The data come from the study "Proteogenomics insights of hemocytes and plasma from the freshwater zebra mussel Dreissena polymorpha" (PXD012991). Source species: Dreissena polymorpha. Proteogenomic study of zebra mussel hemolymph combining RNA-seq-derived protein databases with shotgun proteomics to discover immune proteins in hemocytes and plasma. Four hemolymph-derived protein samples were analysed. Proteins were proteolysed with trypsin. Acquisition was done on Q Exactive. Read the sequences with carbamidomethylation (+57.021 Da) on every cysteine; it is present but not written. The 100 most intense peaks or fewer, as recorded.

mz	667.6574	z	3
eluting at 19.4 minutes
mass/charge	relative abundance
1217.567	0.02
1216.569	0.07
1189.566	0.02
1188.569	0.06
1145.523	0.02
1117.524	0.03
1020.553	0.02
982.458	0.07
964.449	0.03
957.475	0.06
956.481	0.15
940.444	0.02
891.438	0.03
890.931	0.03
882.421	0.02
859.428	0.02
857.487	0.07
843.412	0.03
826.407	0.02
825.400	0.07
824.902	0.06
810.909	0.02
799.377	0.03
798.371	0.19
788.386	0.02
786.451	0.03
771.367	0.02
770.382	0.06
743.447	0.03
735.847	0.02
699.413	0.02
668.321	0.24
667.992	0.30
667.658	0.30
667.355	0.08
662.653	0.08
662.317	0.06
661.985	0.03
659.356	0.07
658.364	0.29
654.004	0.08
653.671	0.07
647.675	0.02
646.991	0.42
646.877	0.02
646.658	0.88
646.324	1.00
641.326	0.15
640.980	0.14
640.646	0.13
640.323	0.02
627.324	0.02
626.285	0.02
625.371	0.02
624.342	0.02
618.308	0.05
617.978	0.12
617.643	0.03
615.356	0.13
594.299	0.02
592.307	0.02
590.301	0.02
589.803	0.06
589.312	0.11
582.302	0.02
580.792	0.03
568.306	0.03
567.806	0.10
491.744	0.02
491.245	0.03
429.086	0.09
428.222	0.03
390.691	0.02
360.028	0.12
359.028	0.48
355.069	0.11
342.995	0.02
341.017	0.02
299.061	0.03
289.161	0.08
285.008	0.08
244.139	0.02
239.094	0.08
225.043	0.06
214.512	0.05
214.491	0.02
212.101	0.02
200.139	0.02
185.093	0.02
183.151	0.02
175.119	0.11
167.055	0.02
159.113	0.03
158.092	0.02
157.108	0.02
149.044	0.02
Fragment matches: 157.108 y1-H2O, 158.092 y1-NH3, 175.119 y1, 289.161 y3, 592.307 y11 2+, 626.285 b5-CH4SO, 641.326 y6-H2O, 646.324 prec-CH4SO 3+, 646.658 prec-CH4SO 3+ 13C, 646.991 prec-CH4SO 3+ 13C2, 659.356 y6, 661.985 prec-NH3 3+, 662.317 prec-NH3 3+ 13C, 662.653 prec-NH3 3+ 13C2, 667.658 prec 3+, 667.992 prec 3+ 13C, 668.321 prec 3+ 13C2, 735.847 b12 2+, 770.382 y7-H2O, 771.367 y7-NH3, 788.386 y7, 859.428 y8, 956.481 y9
Possible identities:
1) REQM(+15.99)EQARPAEQLEGGR: very likely, 90%
PTMs: oxidation on M4; Molecular formula: C79H133N29O30S; Precursor mass error: +0.5 ppm; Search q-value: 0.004; Precursor neutral mass: 1999.950 Da